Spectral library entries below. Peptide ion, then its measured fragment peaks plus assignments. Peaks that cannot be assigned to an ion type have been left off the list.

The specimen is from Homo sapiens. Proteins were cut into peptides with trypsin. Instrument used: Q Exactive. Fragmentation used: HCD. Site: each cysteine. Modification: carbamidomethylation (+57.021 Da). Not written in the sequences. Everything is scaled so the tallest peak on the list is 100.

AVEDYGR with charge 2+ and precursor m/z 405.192
143.118	100	a2
158.092	15	y1-NH3
171.113	19	b2
175.119	46	y1
215.114	5	y2-NH3
221.091	5	internal YG
232.140	7	y2
395.203	88	y3
510.232	32	y4
621.263	13	y5-H2O
639.272	71	y5
Match probability: 0.99

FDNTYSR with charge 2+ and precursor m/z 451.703
158.092	14	y1-NH3
175.119	54	y1
198.087	4	internal NT-H2O
216.098	11	internal NT
230.077	6	internal DN
235.107	53	a2
237.123	6	internal TY-CO
245.124	22	y2-NH3
251.102	4	internal YS
262.151	23	y2
263.102	31	b2
265.118	3	internal TY
313.113	3	internal DNT-H2O
331.125	12	internal DNT
408.187	16	y3-NH3
425.212	34	y3
508.249	9	y4-H2O
509.239	4	y4-NH3
526.260	31	y4
622.291	16	y5-H2O
623.279	31	y5-NH3
640.305	100	y5
737.322	5	y6-H2O
738.304	36	y6-NH3
755.331	93	y6
Match probability: 0.99

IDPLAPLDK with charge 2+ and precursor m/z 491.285
147.113	19	y1
169.097	6	internal AP
183.149	78	internal PL-CO
201.123	26	a2
211.144	39	internal PL
229.118	14	b2
244.127	4	y2-H2O
262.140	31	y2
282.180	27	internal PLA
326.171	31	b3
375.225	6	y3
377.230	23	y7²⁺
397.207	19	internal DPLA
454.264	5	y4-H2O
472.275	100	y4
543.314	71	y5
607.343	5	b6
656.398	28	y6
753.451	29	y7
868.480	4	y8
Match probability: 0.99